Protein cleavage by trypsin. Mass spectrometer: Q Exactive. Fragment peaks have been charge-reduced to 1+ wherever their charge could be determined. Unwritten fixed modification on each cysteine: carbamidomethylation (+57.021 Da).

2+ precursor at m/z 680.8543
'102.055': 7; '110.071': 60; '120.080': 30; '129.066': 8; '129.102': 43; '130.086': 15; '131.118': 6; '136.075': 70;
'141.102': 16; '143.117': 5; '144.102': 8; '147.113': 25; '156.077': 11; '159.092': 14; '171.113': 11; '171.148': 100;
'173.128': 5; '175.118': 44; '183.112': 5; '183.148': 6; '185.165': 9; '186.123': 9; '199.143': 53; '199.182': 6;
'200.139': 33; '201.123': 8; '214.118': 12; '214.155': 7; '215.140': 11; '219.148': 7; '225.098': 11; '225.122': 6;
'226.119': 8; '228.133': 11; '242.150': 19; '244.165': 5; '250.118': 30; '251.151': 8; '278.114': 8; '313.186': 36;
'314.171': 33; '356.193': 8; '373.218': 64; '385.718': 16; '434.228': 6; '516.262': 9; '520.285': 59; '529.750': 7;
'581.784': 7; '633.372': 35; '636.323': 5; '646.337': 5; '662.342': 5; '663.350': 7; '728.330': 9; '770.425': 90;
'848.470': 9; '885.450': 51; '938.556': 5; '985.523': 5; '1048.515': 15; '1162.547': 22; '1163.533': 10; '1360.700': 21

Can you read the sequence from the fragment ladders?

Given a precursor m/z of 680.8543 and a charge of 2+, the neutral mass equals 1359.694 Da.

Reading the y ions from the C-terminus, with water plus a proton (19.018) as the start:
y1 175.118: +156.100 = R
y3 373.218: +198.100 = possibly P + T (order not shown)
y4 520.285: +147.067 = F
y5 633.372: +113.087 = L/I
y6 770.425: +137.053 = H
y7 885.450: +115.025 = possibly D
y8 1048.515: +163.065 = Y
From the last y ion up to MH+: 312.19 = possibly R + R

We read the b series from the N-terminus, starting from a proton (1.007):
b2 199.143: +198.136 = possibly V + V
b3 313.186: +114.043 = N
b? 728.330: +415.144 = an unread stretch

Result: [gap 198.136]NY[gap 115.025]HLF[gap 198.100]R, incomplete where a mass is shown. L = Leu or Ile.

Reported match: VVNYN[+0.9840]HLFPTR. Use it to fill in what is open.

198.136 = VV (calculated 198.137)
115.025 = N[+0.9840] (calculated 115.027)
198.100 = PT (calculated 198.100)
Whole peptide: calculated 1359.694 Da, measured 1359.694.

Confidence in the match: secure
Interpreted peaks: 175.118 y1 +R | 373.218 y3 +PT | 520.285 y4 +F | 633.372 y5 +L | 770.425 y6 +H | 385.718 y6^2+ | 885.450 y7 +N[+0.9840] | 1048.515 y8 +Y | 581.784 y9^2+ +N | 199.143 b2 +VV | 313.186 b3 +N | 728.330 b6 +YN[+0.9840]H | 356.193 y3-NH3 | 434.228 y7-H2O^2+ | 171.148 a2 | 1360.700 p | 186.123 int. VN-CO | 214.118 int. VN | 250.118 int. NY-CO | 251.151 int. HL | 278.114 int. NY | 110.071 imm H | 120.080 imm F | 136.075 imm Y